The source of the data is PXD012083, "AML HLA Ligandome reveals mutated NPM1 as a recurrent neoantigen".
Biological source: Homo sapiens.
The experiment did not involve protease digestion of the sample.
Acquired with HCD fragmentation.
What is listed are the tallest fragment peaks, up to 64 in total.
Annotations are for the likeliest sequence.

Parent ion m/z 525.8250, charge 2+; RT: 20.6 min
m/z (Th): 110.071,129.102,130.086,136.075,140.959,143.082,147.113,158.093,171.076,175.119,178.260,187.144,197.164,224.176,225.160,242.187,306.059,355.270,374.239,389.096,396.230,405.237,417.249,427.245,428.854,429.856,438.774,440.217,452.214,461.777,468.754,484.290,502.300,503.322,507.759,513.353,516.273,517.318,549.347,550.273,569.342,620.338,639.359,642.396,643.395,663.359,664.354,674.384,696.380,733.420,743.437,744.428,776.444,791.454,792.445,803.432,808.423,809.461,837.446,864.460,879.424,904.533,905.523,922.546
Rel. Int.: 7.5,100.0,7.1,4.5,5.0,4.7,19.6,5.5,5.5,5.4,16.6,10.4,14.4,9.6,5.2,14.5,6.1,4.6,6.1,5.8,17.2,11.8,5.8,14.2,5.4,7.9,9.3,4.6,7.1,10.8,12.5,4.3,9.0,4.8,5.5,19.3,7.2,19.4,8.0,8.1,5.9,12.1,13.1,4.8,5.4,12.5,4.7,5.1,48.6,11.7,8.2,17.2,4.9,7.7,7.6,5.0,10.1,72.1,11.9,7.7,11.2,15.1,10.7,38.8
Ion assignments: {"y1+": 147.113, "y3+": 374.239, "y4+": 502.300, "y5+": 639.359, "y6+": 696.380, "y7+": 809.461, "y7++": 405.237, "y8+": 922.546, "y8++": 461.777, "b2+": 242.187, "b3+": 355.270, "b5+": 549.347, "b7+": 791.454, "b7++": 396.230, "b8+": 904.533, "y1-H2O+": 129.102, "y1-NH3+": 130.086, "y4-H2O+": 484.290, "y7-NH3+": 792.445, "y8-NH3+": 905.523, "b2-H2O+": 224.176, "b2-NH3+": 225.160, "parent-NH3++": 517.318, "immonium H": 110.071}
Interpretation: KLLGHQNLK
Confidence in the match: 99%
Monoisotopic mass: 1049.6346 Da
Precursor mass error: +0.8 ppm
Protein: Hyaluronan mediated motility receptor (HMMR, O75330)
Measured neutral mass: 1049.635 Da